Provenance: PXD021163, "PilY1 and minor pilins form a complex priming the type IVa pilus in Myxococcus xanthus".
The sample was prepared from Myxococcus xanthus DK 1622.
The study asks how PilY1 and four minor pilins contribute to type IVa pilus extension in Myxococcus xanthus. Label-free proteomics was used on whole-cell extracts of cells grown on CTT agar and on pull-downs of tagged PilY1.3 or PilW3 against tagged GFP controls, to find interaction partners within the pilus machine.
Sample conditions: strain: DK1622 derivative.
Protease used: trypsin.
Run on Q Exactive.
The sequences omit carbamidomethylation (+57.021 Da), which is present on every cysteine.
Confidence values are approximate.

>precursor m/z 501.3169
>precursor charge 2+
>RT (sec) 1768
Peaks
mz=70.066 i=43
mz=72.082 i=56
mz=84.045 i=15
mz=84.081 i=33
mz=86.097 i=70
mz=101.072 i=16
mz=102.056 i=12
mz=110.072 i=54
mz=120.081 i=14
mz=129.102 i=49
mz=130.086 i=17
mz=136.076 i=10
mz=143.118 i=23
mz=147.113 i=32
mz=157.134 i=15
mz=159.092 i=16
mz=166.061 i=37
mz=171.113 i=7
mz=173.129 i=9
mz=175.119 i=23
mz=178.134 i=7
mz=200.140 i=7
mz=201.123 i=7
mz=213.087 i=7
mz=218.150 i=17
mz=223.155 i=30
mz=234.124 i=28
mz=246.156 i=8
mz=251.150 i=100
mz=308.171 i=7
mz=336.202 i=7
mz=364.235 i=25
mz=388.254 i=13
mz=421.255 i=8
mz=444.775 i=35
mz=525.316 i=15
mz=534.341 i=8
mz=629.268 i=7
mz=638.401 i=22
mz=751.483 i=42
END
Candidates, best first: {"LHLLHGLAK": "99%"}
Modifications: none
Cleavages seen: 8 of 8
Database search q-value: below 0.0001
Source protein: Uracil phosphoribosyltransferase (MXAN_0123, Q1DG17)
Position in protein: 195-203
Precursor neutral mass: 1000.619 Da
Peak annotations: {"immonium K-NH3": 84.081, "immonium L/I": 86.097, "immonium H": 110.072, "y1-H2O": 129.102, "y1-NH3": 130.086, "internal GL-CO": 143.118, "y1": 147.113, "internal GL": 171.113, "y2-H2O": 200.140, "y2-NH3": 201.123, "y2": 218.150, "a2": 223.155, "b2": 251.150, "internal LHG": 308.171, "b6++": 336.202, "b3": 364.235, "y4": 388.254, "internal LLHG": 421.255, "y8++": 444.775, "y5": 525.316, "y6": 638.401, "y7": 751.483}